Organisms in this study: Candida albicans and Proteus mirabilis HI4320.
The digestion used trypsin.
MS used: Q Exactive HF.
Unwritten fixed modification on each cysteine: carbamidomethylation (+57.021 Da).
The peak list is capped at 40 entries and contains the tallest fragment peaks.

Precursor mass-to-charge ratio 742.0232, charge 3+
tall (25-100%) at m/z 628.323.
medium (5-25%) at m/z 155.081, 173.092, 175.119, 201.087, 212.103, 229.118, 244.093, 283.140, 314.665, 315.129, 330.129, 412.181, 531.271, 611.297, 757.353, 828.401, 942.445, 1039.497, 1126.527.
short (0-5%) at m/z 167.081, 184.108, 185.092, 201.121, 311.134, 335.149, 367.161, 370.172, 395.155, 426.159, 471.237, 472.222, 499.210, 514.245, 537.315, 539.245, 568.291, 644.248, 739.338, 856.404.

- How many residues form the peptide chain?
  Residue count: 21.

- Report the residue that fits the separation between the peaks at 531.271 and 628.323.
  The observed gap, 97.052, agrees with the residue mass of proline (P), 97.053.

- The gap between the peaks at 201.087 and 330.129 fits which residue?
  It works out to 129.042, which fits glutamate (E) (residue mass 129.043).

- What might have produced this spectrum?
  AEEAGADLVEISPNAEPPVCR
Match confidence: 99%

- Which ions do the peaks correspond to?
  175.119 (y(1) +R) | 335.149 (y(2) +C) | 531.271 (y(4) +PV) | 628.323 (y(5) +P) | 314.665 (y(5)^2) | 828.401 (y(7) +AE) | 942.445 (y(8) +N) | 1039.497 (y(9) +P) | 1126.527 (y(10) +S) | 201.087 (b(2) +AE) | 330.129 (b(3) +E) | 644.248 (b(7)) | 856.404 (b(9) +LV) | 514.245 (y(4)-NH3) | 611.297 (y(5)-NH3) | 173.092 (a(2)) | 167.081 (SP-H2O internal) | 184.108 (PN-CO internal) | 185.092 (SP internal) | 212.103 (PN internal) | 229.118 (DL internal) | 244.093 (GAD internal) | 283.140 (PNA internal) | 315.129 (NAE internal) | 370.172 (SPNA internal) | 412.181 (PNAE internal)

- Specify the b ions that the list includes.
  b2, b3, b7 and b9.